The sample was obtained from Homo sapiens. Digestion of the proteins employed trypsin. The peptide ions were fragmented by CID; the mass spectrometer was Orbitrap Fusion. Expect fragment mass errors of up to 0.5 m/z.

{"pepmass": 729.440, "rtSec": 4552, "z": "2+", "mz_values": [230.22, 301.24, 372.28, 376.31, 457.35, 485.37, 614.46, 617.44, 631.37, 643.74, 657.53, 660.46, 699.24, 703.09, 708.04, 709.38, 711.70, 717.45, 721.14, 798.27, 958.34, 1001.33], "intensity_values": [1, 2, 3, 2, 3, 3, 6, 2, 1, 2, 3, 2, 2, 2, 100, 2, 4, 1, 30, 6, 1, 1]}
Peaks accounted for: 376.31: y1+, 457.35: b2+
Ranked matches:
1) [+229.1629]-LNITQEGPK[+229.1629], probability 0.60
Neutral mass: 1456.865 Da